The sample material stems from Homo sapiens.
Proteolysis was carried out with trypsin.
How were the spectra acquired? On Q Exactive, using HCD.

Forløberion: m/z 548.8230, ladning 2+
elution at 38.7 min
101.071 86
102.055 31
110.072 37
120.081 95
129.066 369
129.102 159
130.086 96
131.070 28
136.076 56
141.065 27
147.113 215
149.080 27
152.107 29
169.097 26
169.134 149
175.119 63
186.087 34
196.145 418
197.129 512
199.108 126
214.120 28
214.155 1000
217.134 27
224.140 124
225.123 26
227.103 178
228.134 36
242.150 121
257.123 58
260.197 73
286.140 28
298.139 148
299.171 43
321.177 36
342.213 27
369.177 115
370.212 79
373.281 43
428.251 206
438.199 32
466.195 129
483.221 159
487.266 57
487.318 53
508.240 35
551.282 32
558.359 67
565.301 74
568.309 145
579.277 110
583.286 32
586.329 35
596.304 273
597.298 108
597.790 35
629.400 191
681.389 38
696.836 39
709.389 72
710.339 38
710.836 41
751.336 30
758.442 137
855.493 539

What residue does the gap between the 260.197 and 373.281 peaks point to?
They sit 113.084 apart, and that matches leucine or isoleucine (L/I) (residue mass 113.084).

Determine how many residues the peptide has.
Its length is 10 residues.

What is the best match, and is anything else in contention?
QIPEAANLIK 0.99

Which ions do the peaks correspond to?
{"a1": 101.071, "E immonium": 102.055, "y1-H2O": 129.102, "y1-NH3": 130.086, "y1": 147.113, "a2": 214.155, "b2-H2O": 224.140, "b2-NH3": 225.123, "b2": 242.150, "int(AAN)": 257.123, "y2": 260.197, "int(PEA)": 298.139, "int(ANL)": 299.171, "int(PEAA)": 369.177, "int(AANL)": 370.212, "y3": 373.281, "y8 2+": 428.251, "int(PEAAN)": 483.221, "y5": 558.359, "int(PEAANL)": 596.304, "y6": 629.400, "y7": 758.442, "y8": 855.493}

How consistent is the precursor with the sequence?
Calculated m/z: 548.8217; error: +2.4 ppm.